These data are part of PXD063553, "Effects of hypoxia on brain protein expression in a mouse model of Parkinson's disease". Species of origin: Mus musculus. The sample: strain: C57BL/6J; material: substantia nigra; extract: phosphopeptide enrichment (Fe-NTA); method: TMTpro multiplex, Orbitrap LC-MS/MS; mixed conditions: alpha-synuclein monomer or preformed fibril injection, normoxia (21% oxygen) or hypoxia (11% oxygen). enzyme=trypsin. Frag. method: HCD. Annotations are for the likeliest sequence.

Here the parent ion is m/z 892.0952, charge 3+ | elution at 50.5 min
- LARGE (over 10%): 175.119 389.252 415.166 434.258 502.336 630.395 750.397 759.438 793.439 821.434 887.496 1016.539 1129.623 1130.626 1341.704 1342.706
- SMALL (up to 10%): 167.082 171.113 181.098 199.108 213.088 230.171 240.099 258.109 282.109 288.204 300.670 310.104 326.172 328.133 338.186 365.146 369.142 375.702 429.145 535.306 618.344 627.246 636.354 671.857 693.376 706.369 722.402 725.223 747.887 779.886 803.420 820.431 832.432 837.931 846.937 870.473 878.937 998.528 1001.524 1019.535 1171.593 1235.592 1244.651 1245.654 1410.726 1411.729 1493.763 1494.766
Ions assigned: 175.119 is y1 | 288.204 is y2 | 389.252 is y3 | 502.336 is y4 | 630.395 is y5 | 759.438 is y6 | 887.496 is y7 | 1016.539 is y8 | 1129.623 is y9 | 1244.651 is y10 | 1341.704 is y11 | 434.258 is b1 | 535.306 is b2 | 636.354 is b3 | 693.376 is b4 | 750.397 is b5 | 821.434 is b6 | 1019.535 is b8 | 870.473 is y7-17 | 998.528 is y8-18 | 1410.726 is y12-98 | 618.344 is b3-18 | 803.420 is b6-18 | 1001.524 is b8-18 | 1235.592 is b10-98 | 722.402 is a5 | 793.439 is a6 | 171.113 is int PT-28 | 181.098 is int PT-18 | 199.108 is int PT | 213.088 is int PD | 240.099 is int EQ-18 | 258.109 is int EQ | 326.172 is int PDL | 725.223 is int PTM[+15.9949]S[+79.9663]PD | 1130.626 is y9 M+1 | 1245.654 is y10 M+1 | 1342.706 is y11 M+1 | 1411.729 is y12-98 M+1
Candidates, best first:
1. [+304.2071]-ETTGGAPTM[+15.9949]S[+79.9663]PDLEQEQLTIR | high
Formula: C102[13C]7H182N27[15N]2O44PS; Mass error: +4.0 ppm; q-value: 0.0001; Species: Mus musculus; Measured neutral mass: 2673.264 Da